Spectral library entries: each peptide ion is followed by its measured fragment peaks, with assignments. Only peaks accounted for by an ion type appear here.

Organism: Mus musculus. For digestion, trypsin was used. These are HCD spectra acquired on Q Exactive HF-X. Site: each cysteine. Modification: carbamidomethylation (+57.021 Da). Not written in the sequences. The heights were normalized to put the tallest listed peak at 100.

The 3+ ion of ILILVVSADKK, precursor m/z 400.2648
199.181 <100.0> a2+ | 227.176 <73.3> b2+ | 647.373 <40.2> y6+ | 548.304 <37.0> y5+ | 746.442 <36.8> y7+ | 859.525 <24.6> y8+ | 340.260 <23.9> b3+ | 129.103 <20.8> y1-H2O+ | 275.208 <19.8> y2+ | 326.244 <13.9> internal ILV
185.165 <13.1> internal LV-CO | 213.160 <9.6> internal LV | 439.329 <9.5> internal LILV | 244.129 <7.8> internal DK | 453.345 <7.8> b4+ | 461.273 <7.8> y4+ | 430.266 <6.5> y8++ | 486.810 <5.9> y9++ | 147.113 <5.8> y1+ | 390.239 <5.6> y3+
373.172 <4.2> internal VSAD | 171.150 <4.0> internal VV-CO | 129.595 <3.8> y2-NH3++ | 274.656 <3.7> y5++ | 199.146 <3.4> internal VV | 373.725 <3.3> y7++ | 130.087 <3.3> y1-NH3+ | 324.190 <3.0> y6++
Confidence: 0.99

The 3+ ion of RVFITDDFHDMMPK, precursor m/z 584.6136
623.797 <100.0> b10++ | 244.166 <50.3> y2+ | 847.431 <49.2> b7+ | 689.317 <36.3> b11++ | 110.072 <24.8> imm(H) | 379.670 <22.3> y6++ | 120.081 <20.6> imm(F) | 453.204 <19.3> y7++ | 129.102 <17.2> y1-H2O+ | 994.501 <15.9> b8+
621.274 <15.4> y5+ | 732.406 <14.4> b6+ | 226.155 <13.9> y2-H2O+ | 147.113 <11.4> y1+ | 758.331 <10.7> y6+ | 516.329 <9.5> b4+ | 754.840 <8.5> b12++ | 403.245 <8.2> b3+ | 515.177 <8.1> internal HDMM | 566.283 <8.1> b9++
615.286 <6.9> b10-NH3++ | 506.247 <6.5> y4+ | 104.053 <5.6> imm(M) | 614.794 <5.4> b10-H2O++ | 253.093 <4.9> internal HD | 285.134 <4.9> internal FH | 578.609 <4.8> precursor-H2O+++ | 400.162 <4.6> internal DFH | 130.087 <4.3> y1-NH3+ | 510.717 <4.0> y8++
375.206 <3.6> y3+ | 488.331 <2.9> a4+
Confidence: 0.99

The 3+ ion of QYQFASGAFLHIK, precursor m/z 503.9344
120.081 <100.0> imm(F) | 101.072 <31.6> a1+ | 403.161 <31.1> b3-NH3+ | 872.497 <31.0> y8+ | 233.166 <30.5> internal FL-CO | 657.410 <28.8> y5+ | 136.076 <24.0> imm(Y) | 510.341 <21.7> y4+ | 261.159 <21.4> internal FL | 549.246 <21.0> b4-H2O+
397.258 <20.8> y3+ | 147.113 <19.6> y1+ | 129.103 <19.3> y1-H2O+ | 785.470 <18.2> y7+ | 402.179 <17.6> b3-H2O+ | 436.754 <17.4> y8++ | 276.135 <17.1> internal QF | 110.072 <16.0> imm(H) | 251.150 <12.4> internal LH | 275.103 <12.3> b2-NH3+
260.197 <12.1> y2+ | 191.118 <11.8> internal FA-CO | 292.131 <11.5> b2+ | 219.113 <11.2> internal FA | 728.452 <10.8> y6+ | 420.189 <10.7> b3+ | 567.256 <10.6> b4+ | 393.242 <9.1> y7++ | 620.286 <8.8> b5-H2O+
Confidence: 0.99